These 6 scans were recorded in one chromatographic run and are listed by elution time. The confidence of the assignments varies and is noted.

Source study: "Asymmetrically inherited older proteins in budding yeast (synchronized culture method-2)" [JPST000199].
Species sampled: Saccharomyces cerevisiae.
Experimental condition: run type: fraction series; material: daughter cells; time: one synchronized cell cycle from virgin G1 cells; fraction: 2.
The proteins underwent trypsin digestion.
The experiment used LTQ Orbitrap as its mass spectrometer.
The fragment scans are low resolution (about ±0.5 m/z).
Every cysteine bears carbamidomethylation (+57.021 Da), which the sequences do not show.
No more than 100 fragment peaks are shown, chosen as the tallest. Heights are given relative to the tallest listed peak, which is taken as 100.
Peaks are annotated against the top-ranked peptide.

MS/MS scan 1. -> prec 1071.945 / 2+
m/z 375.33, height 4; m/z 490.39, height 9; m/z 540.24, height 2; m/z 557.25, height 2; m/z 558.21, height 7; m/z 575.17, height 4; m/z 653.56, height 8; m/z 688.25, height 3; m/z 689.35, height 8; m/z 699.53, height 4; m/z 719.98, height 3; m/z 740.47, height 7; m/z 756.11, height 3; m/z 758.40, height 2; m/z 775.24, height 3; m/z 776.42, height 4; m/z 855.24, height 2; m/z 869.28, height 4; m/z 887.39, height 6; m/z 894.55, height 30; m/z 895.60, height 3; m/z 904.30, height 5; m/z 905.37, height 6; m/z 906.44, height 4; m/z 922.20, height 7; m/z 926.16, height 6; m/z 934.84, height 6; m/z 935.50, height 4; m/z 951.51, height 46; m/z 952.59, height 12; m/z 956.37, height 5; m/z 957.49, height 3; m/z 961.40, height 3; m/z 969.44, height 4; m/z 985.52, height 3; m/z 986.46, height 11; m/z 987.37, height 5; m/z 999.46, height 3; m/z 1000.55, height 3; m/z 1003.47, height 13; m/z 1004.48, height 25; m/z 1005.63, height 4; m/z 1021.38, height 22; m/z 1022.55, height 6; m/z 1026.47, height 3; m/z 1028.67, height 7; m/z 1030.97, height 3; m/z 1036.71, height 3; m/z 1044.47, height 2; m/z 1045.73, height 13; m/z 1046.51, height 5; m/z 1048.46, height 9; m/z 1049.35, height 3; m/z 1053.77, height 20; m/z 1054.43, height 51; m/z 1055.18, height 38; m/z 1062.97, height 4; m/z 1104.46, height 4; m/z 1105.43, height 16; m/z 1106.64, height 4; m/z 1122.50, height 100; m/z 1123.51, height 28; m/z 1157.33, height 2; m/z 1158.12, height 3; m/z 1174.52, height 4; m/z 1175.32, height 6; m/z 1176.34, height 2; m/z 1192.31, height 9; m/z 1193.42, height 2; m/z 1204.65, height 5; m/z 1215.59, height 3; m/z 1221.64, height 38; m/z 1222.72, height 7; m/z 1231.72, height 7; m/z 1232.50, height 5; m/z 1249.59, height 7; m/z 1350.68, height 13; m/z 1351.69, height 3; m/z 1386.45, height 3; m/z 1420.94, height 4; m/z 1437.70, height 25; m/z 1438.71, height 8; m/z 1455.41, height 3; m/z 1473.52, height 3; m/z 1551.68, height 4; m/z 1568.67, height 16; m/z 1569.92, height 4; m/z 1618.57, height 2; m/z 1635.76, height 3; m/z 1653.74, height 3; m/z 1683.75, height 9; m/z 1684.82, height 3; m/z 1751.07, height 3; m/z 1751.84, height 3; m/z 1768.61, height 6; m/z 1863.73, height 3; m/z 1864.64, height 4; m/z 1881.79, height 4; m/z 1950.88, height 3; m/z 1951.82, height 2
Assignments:
375.33,y3
490.39,y4
740.47,y6
894.55,y8
951.51,y9
1122.50,y11
1221.64,y12
1350.68,y13
1437.70,y14
1568.67,y15
1683.75,y16
575.17,b5
1021.38,b9
1192.31,b11
1249.59,b12
1653.74,b16
1768.61,b17
1881.79,b18
1048.46,y10-NH3
1104.46,y11-H2O
1204.65,y12-NH3
1551.68,y15-NH3
557.25,b5-H2O
558.21,b5-NH3
688.25,b6-H2O
689.35,b6-NH3
775.24,b7-H2O
904.30,b8-H2O
905.37,b8-NH3
1003.47,b9-H2O
1004.48,b9-NH3
1174.52,b11-H2O
1386.45,b14-NH3
1473.52,b15-NH3
1863.73,b18-H2O
1950.88,b19-H2O
1062.97,precursor-H2O++
895.60,y8 isotope
952.59,y9 isotope
1005.63,b9-NH3 isotope
1022.55,b9 isotope
1049.35,y10-NH3 isotope
1123.51,y11 isotope
1193.42,b11 isotope
1222.72,y12 isotope
1351.69,y13 isotope
1438.71,y14 isotope
1684.82,y16 isotope
Peptide matches:
* CNGQDMSEVGNGPGSYDISR - confident
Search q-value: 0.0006; Protein match: Iron transporter FTH1 (FTH1, P38310)

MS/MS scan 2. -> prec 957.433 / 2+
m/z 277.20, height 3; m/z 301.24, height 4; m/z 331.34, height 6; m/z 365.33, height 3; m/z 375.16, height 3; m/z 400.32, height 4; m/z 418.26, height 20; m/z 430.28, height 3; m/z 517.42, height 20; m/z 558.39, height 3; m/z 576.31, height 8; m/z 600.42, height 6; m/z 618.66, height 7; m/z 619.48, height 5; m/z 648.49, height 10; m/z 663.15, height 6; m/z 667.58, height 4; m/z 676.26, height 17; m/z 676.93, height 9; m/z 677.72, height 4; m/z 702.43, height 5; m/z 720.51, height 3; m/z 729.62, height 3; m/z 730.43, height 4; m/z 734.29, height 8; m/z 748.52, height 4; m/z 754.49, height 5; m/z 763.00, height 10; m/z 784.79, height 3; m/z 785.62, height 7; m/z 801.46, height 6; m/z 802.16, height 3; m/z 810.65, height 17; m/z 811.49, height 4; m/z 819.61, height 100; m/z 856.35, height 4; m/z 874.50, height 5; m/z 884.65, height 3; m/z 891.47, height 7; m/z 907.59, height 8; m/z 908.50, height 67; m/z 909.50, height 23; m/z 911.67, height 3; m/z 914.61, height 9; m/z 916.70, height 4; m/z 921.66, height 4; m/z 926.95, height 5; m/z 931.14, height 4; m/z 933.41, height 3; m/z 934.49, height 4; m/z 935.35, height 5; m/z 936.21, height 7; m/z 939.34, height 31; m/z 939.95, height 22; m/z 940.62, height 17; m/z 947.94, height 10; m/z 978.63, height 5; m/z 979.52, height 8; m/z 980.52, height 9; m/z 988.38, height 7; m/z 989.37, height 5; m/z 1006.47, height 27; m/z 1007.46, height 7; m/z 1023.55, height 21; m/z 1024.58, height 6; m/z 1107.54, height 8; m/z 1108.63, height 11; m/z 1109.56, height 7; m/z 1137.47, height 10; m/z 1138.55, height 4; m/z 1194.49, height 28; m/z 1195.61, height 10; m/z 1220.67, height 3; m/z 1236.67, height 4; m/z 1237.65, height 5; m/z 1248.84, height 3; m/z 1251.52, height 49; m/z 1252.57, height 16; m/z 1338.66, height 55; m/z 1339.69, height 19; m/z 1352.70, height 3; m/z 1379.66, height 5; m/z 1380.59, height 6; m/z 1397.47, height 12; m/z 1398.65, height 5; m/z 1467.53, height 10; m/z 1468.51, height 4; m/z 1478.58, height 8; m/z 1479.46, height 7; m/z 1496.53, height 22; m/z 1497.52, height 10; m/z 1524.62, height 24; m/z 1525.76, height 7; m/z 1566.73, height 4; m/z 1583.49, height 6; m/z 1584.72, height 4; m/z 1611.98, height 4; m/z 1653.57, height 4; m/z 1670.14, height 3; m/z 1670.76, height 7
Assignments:
331.34,y3
418.26,y4
517.42,y5
648.49,y6
908.50,y8
1023.55,y9
1137.47,y10
1194.49,y11
1251.52,y12
1338.66,y13
1467.53,y14
734.29,y14++
1524.62,y15
763.00,y15++
819.61,y16++
277.20,b2
576.31,b5
663.15,b6
1397.47,b13
1496.53,b14
1583.49,b15
1670.76,b16
988.38,b10-H2O
1379.66,b13-H2O
1380.59,b13-NH3
1478.58,b14-H2O
1566.73,b15-NH3
1653.57,b16-NH3
1006.47,b10 or y9-NH3
909.50,y8 isotope
1024.58,y9 isotope
1138.55,y10 isotope
1195.61,y11 isotope
1252.57,y12 isotope
1339.69,y13 isotope
1398.65,b13 isotope
1468.51,y14 isotope
1497.52,b14 isotope
1525.76,y15 isotope
Peptide matches:
* FEIGESGGNDPYMVSSPK - confident
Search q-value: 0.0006; Protein match: Regulatory protein MIG1 (MIG1, P27705)

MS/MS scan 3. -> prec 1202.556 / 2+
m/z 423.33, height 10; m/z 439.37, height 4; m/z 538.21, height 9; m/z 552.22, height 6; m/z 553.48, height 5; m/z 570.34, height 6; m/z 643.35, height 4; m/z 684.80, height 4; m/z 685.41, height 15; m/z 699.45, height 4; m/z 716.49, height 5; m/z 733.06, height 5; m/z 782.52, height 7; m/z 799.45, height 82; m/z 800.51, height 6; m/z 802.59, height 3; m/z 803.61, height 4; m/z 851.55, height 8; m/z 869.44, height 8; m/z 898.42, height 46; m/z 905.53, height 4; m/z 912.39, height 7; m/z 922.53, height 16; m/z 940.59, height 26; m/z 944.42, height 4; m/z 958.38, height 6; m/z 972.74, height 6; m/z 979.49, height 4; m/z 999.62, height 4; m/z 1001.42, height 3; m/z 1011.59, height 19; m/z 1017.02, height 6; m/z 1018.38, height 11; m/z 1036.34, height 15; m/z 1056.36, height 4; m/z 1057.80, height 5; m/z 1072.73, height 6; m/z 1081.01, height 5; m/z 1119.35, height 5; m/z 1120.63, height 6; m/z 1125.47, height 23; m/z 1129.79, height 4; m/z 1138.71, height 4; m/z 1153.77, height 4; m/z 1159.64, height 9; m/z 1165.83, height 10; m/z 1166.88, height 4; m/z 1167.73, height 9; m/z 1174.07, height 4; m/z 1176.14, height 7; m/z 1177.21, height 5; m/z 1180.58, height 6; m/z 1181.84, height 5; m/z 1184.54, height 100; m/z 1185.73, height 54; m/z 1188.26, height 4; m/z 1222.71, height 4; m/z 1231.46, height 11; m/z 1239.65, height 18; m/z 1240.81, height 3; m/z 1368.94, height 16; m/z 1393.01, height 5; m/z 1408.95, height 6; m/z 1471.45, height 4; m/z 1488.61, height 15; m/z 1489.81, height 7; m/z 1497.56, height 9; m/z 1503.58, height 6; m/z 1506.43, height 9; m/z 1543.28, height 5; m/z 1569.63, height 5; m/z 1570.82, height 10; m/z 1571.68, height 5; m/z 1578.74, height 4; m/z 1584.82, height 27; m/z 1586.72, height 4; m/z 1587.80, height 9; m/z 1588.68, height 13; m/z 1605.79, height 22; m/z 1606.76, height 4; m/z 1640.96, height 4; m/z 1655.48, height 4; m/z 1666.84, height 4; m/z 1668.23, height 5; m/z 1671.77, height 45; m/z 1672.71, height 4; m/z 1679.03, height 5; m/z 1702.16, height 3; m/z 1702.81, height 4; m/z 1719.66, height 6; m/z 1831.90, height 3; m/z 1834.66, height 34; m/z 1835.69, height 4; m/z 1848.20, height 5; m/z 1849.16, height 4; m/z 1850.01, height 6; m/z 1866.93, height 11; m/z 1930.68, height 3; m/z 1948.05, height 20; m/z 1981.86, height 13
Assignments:
423.33,y3
538.21,y4
685.41,y5
799.45,y6
898.42,y7
1011.59,y8
1125.47,y9
1239.65,y10
1368.94,y11
1497.56,y12
1584.82,y13
1671.77,y14
1834.66,y15
1948.05,y16
570.34,b5
1036.34,b9
1605.79,b14
1719.66,b15
1866.93,b16
1981.86,b17
1222.71,y10-NH3
439.37,b4-H2O
552.22,b5-H2O
553.48,b5-NH3
716.49,b6-NH3
802.59,b7-H2O
1018.38,b9-H2O
1488.61,b13-H2O
1587.80,b14-H2O
1588.68,b14-NH3
1702.81,b15-NH3
1850.01,b16-NH3
800.51,y6 isotope
1240.81,y10 isotope
1606.76,b14 isotope
1672.71,y14 isotope
1835.69,y15 isotope
Peptide matches:
* ENNVIYSSEENNLVNFDTFR - confident
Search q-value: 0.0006; Protein match: Glycerol-3-phosphate dehydrogenase, mitochondrial (GUT2, P32191)

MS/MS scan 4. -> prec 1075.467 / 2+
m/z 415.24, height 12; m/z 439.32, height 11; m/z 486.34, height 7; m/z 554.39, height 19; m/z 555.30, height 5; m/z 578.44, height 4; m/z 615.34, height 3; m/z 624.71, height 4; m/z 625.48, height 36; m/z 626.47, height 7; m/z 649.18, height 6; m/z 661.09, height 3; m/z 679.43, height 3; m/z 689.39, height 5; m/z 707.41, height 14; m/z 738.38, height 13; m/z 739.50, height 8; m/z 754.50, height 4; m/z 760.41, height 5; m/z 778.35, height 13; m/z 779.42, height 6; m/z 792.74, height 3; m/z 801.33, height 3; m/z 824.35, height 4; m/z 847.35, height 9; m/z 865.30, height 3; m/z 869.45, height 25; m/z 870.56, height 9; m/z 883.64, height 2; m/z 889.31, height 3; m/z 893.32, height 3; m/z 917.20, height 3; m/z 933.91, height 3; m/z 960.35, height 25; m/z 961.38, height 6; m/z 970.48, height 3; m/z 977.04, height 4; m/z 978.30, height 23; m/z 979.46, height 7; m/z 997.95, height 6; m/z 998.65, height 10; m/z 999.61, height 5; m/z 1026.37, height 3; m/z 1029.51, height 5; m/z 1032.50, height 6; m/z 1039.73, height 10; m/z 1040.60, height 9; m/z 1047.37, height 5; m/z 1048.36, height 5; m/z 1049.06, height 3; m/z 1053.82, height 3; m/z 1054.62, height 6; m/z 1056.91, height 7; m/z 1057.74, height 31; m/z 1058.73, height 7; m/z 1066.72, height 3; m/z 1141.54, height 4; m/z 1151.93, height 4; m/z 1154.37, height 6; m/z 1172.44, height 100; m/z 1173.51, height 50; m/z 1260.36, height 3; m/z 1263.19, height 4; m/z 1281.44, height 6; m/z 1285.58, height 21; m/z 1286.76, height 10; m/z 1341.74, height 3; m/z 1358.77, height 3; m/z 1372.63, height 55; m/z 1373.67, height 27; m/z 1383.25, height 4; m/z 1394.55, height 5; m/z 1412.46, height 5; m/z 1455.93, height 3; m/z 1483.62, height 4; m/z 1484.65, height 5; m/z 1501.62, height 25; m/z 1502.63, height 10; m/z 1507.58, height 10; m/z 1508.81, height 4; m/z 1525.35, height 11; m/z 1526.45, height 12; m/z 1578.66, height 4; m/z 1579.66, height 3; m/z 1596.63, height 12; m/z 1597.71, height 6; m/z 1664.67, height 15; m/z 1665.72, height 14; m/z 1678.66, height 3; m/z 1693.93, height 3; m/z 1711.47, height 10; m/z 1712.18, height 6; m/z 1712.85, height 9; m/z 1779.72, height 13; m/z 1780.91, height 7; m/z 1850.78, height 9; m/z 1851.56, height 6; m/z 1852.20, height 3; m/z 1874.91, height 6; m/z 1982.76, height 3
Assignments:
439.32,y3
554.39,y4
625.48,y5
738.38,y6
869.45,y7
998.65,y8
1172.44,y10
1285.58,y11
1372.63,y12
1501.62,y13
1664.67,y14
1779.72,y15
1850.78,y16
486.34,b5
649.18,b6
778.35,b7
865.30,b8
978.30,b9
1281.44,b12
1412.46,b13
1596.63,b15
1711.47,b16
1874.91,b17
1483.62,y13-H2O
1484.65,y13-NH3
760.41,b7-H2O
847.35,b8-H2O
960.35,b9-H2O
1047.37,b10-H2O
1394.55,b13-H2O
1507.58,b14-H2O
1578.66,b15-H2O
555.30,y4 isotope
626.47,y5 isotope
739.50,y6 isotope
779.42,b7 isotope
870.56,y7 isotope
961.38,b9-H2O isotope
979.46,b9 isotope
999.61,y8 isotope
1173.51,y10 isotope
1286.76,y11 isotope
1373.67,y12 isotope
1502.63,y13 isotope
1579.66,b15-H2O isotope
1597.71,b15 isotope
1665.72,y14 isotope
1780.91,y15 isotope
Peptide matches:
* APMADYESISSEMIADYEK - confident
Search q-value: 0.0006; Protein match: Uncharacterized isomerase YHI9 (YHI9, P38765)

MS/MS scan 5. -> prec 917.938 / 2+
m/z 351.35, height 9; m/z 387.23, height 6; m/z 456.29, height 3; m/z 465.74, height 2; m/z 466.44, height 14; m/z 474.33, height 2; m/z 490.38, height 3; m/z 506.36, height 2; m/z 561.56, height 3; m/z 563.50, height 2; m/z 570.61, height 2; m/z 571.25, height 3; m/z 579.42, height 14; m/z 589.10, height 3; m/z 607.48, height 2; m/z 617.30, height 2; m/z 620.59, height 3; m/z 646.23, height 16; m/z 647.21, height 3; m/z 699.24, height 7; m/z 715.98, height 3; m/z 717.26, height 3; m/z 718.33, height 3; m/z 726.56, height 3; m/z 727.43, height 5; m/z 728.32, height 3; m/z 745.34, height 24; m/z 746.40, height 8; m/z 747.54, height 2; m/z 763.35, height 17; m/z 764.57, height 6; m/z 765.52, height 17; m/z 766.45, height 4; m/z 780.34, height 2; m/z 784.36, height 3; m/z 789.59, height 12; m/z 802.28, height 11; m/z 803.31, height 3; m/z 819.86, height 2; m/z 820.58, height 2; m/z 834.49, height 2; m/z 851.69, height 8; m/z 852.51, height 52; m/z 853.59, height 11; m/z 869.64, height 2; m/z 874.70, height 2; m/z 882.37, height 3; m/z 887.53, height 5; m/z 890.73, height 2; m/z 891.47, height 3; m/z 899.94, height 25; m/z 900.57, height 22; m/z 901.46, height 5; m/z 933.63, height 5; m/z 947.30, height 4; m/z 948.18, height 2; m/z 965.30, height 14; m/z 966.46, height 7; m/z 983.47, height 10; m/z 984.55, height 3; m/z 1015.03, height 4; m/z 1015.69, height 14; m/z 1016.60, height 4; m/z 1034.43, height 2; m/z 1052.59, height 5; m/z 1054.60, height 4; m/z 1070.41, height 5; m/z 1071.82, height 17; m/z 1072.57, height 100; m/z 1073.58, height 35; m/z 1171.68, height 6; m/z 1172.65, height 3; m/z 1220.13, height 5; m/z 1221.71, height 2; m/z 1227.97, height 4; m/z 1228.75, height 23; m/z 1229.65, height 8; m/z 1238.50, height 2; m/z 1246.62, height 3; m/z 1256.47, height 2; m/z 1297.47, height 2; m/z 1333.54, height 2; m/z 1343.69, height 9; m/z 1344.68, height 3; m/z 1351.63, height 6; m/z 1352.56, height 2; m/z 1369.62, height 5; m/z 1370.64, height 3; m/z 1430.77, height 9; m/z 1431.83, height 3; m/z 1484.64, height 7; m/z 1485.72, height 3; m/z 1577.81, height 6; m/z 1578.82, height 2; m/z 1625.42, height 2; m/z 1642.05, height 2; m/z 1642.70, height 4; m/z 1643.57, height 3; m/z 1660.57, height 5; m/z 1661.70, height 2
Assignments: no ion series assigned
Peptide matches: no peptide assigned

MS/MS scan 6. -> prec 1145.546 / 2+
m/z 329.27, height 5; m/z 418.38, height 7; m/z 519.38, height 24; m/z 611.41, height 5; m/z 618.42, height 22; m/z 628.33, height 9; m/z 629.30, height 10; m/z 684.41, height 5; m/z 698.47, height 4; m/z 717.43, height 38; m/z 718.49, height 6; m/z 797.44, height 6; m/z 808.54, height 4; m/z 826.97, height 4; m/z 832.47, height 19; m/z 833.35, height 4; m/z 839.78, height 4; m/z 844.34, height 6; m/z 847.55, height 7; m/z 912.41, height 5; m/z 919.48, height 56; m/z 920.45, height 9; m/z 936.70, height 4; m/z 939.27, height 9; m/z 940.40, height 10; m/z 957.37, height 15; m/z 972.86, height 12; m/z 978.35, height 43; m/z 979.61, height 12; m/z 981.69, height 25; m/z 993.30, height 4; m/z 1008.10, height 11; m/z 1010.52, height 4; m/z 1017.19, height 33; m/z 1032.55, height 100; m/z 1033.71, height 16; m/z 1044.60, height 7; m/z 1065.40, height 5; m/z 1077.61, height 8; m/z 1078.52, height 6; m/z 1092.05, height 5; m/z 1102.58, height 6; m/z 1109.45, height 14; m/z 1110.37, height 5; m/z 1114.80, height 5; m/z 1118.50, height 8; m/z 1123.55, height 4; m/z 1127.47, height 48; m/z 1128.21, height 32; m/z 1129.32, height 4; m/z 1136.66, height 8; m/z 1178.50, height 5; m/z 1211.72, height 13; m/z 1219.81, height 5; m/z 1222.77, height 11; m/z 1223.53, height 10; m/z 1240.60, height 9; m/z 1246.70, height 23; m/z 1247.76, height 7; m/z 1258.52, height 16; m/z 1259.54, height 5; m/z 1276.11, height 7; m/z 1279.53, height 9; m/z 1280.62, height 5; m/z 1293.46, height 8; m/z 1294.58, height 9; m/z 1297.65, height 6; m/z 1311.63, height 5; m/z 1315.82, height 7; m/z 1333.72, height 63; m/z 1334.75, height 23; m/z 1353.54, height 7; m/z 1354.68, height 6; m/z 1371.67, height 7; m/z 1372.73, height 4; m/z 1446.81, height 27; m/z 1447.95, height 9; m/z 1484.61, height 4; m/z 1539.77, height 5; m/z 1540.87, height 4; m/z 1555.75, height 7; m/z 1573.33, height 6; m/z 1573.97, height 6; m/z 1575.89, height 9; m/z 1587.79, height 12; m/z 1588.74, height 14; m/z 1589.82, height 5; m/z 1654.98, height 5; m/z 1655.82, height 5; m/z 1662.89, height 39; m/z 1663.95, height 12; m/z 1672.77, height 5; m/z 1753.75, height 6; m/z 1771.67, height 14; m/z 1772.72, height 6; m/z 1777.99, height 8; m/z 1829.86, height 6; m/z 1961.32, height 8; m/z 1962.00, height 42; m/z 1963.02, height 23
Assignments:
418.38,y3
519.38,y4
618.42,y5
717.43,y6
832.47,y7
919.48,y8
1032.55,y9
1246.70,y11
1333.72,y12
1446.81,y13
1575.89,y14
1662.89,y15
1777.99,y16
1962.00,y18
981.69,y18++
1017.19,y19++
329.27,b3
628.33,b6
844.34,b8
957.37,b9
1044.60,b10
1258.52,b12
1371.67,b13
1672.77,b16
1315.82,y12-H2O
1008.10,y19-H2O++
939.27,b9-H2O
940.40,b9-NH3
1127.47,b11-H2O
1240.60,b12-H2O
1555.75,b15-H2O
1136.66,precursor-H2O++
718.49,y6 isotope
833.35,y7 isotope
920.45,y8 isotope
1033.71,y9 isotope
1247.76,y11 isotope
1259.54,b12 isotope
1334.75,y12 isotope
1372.73,b13 isotope
1447.95,y13 isotope
1663.95,y15 isotope
1963.02,y18 isotope
Peptide matches:
* CPAPSDSEISTILSDVVTNER - confident
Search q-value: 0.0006; Protein match: Replication factor C subunit 5 (RFC5, P38251)